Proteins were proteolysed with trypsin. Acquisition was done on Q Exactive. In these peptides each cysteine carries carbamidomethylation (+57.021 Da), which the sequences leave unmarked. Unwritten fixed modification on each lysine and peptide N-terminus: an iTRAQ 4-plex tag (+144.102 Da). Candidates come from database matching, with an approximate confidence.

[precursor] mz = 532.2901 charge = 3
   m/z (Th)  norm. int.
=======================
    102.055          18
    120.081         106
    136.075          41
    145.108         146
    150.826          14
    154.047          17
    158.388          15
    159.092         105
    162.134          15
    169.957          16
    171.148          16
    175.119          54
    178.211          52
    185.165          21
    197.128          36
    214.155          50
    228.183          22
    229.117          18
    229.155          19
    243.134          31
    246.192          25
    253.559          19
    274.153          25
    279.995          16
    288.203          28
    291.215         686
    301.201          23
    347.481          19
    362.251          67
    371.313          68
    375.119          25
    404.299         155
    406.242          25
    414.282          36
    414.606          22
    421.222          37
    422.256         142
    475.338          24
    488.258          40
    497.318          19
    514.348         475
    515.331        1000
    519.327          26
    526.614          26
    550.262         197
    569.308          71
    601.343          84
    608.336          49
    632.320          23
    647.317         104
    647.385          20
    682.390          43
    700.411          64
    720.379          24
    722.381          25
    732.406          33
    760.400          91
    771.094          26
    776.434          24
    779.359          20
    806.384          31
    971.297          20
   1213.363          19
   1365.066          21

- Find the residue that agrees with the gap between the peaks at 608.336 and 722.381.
  Observed difference: 114.045. Matching residue: asparagine (N). Residue mass: 114.043.

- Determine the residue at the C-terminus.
  Lysine (K)

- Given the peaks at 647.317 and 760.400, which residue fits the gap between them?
  A gap of 113.083 fits leucine or isoleucine (L/I), residue mass 113.084.

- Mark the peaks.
  291.215 -> y1 +K, 422.256 -> y2 +M, 608.336 -> y3 +W, 722.381 -> y4 +N, 274.153 -> b1 +E, 421.222 -> b2 +F, 550.262 -> b3 +E, 647.317 -> b4 +P, 760.400 -> b5 +L, 732.406 -> a5, 526.614 -> precursor-NH3+++, 102.055 -> immonium E, 120.081 -> immonium F, 159.092 -> immonium W, 145.108 -> cleaved tag

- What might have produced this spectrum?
  EFEPLLNWMK
Posterior probability: 0.99
Close rivals: none found

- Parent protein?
  Endoplasmin (Hsp90b1, P08113), residues 614 to 623.

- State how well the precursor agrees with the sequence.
  Since the calculated m/z is 532.2896, the error works out to +1.0 ppm.

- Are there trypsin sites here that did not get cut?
  No missed cleavages.

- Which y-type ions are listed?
  y1, y2, y3 and y4.